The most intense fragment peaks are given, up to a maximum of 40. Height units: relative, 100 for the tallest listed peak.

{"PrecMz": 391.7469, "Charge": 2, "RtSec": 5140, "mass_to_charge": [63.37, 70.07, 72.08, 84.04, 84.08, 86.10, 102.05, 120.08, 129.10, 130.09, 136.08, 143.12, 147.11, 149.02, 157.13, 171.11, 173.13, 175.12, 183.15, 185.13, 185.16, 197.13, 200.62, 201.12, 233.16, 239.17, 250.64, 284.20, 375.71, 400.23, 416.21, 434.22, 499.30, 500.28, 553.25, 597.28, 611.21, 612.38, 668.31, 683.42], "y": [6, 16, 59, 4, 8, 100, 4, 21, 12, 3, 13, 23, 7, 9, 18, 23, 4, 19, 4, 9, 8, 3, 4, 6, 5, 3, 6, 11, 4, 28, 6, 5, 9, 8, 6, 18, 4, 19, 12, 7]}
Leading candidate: VALVPQR
How sure: 0.99
Modified residues: none; Precursor error: -2.3 ppm; Intensity explained: 65%; Backbone bonds with an ion: 5 of 6; Order not fixed by the main ion series: P5-Q6
Fragment annotation: imm L/I = 86.10; imm V = 72.08; y3 = 400.23; b2 = 171.11; a2 = 143.12; y5 = 612.38; y1 = 175.12; int AL-CO = 157.13; imm P = 70.07; b3 = 284.20; y4 = 499.30; int AL = 185.13; y6 = 683.42; imm Q-NH3 = 84.04; int VP = 197.13

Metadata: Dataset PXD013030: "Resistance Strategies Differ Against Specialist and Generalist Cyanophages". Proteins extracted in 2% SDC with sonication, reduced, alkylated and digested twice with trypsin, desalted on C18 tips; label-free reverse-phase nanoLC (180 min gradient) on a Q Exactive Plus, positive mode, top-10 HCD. Conditions of this sample: organism: Synechococcus; treatment: cyanophage infection. For digestion, trypsin was used. Peptide fragmentation: HCD.